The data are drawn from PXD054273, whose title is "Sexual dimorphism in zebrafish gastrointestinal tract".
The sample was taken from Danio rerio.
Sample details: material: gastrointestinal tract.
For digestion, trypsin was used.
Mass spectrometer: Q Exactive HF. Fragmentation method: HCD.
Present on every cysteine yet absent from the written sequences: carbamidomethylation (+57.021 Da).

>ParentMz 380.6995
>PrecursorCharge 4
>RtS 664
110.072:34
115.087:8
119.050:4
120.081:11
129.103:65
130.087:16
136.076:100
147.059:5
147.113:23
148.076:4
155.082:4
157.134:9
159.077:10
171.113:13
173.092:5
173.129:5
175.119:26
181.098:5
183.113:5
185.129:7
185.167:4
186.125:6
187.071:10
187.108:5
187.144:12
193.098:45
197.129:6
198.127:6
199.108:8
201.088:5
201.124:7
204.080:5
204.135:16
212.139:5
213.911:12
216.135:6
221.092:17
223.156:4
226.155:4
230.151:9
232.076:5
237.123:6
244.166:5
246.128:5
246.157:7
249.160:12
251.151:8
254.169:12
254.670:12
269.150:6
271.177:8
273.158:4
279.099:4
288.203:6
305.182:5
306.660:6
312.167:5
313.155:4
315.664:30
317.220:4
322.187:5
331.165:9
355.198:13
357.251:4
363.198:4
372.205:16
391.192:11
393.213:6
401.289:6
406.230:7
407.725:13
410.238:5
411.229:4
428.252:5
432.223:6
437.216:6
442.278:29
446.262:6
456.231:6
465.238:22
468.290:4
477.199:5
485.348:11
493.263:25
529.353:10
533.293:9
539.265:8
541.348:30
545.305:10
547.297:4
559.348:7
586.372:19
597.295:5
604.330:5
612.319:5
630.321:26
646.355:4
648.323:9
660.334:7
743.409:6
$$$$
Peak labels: 147.113 is y1 | 204.135 is y2 | 305.182 is y3 | 406.230 is y4 | 493.263 is y5 | 630.321 is y6 | 315.664 is y6++ | 743.409 is y7 | 372.205 is y7++ | 407.725 is y8++ | 465.238 is y9++ | 597.295 is y11++ | 230.151 is b2 | 428.252 is b4 | 129.103 is y1-H2O | 130.087 is y1-NH3 | 186.125 is y2-H2O | 187.108 is y2-NH3 | 306.660 is y6-H2O++ | 363.198 is y7-H2O++ | 456.231 is y9-H2O++ | 212.139 is b2-H2O | 410.238 is b4-H2O | 411.229 is b4-NH3 | 322.187 is ALH internal | 437.216 is DALH internal | 477.199 is PTYD internal | 110.072 is immonium H | 136.076 is immonium Y
First choice: TKPTYDALHSTTGK
Estimated confidence: 99%
Not ruled out: none
Modifications: none; Calculated monoisotopic mass: 1518.7678 Da; Share of listed intensity explained: 44%; Backbone bonds with an ion: 12 of 13; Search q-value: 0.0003; Measured neutral mass: 1518.769 Da